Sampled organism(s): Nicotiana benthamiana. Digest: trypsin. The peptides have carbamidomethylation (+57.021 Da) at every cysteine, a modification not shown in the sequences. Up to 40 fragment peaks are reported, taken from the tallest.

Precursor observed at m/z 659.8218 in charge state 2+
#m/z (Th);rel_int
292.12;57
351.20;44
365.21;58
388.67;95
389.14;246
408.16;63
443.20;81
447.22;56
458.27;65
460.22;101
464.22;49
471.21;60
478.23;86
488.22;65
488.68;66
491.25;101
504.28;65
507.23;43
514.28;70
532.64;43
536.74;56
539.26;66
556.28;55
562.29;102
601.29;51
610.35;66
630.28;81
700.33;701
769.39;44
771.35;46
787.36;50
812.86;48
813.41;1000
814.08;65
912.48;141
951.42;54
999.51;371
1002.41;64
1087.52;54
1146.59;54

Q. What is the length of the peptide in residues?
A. 12 residues.

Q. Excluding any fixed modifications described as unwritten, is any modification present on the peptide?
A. None.

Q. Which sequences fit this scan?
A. DGFSVIADYFGK, almost certain, 99%

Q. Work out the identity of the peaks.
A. y3 at 351.20, y6 at 700.33, y7 at 813.41, y8 at 912.48, y9 at 999.51, y9-H2O^2+ at 491.25, b4-H2O at 389.14, b5-H2O at 488.22, b6-H2O at 601.29, b8-H2O at 787.36